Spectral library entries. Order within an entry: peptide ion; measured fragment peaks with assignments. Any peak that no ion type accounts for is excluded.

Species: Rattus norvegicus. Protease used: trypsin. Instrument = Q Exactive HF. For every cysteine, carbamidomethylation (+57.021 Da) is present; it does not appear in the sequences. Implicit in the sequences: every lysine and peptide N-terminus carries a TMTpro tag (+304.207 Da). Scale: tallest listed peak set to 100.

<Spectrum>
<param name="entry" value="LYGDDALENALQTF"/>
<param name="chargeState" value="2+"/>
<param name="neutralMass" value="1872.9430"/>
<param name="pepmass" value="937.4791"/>
<Mz>120.081 136.076 158.092 166.086 186.087 212.103 226.082 230.113 242.150 243.134 244.093 267.134 299.171 305.214 315.130 357.177 377.182 390.303 418.298 581.362 638.383 753.410 868.437 911.477 939.474 1024.563 1034.549 1052.558 1181.600 1295.643 1348.669 1366.681 1479.764</Mz>
<rel_int>8 3 3 10 4 5 4 4 5 4 4 4 3 3 4 3 8 3 15 11 4 10 45 3 100 4 3 38 23 16 5 48 3</rel_int>
<assignment>"imm. F" "imm. Y" "internal NA-28" "y_1" "internal NA" "internal QT-18" "internal EN-18" "internal QT" "internal LQ" "internal LE" "internal EN" "y_2" "internal NAL" "intact tag" "internal ENA" "internal LEN" "y_3-18" "a_1" "b_1" "b_2" "b_3" "b_4" "b_5" "a_6" "b_6" "a_7" "b_7-18" "b_7" "b_8" "b_9" "b_10-18" "b_10" "b_11"</assignment>
</Spectrum>
Estimated probability: 99%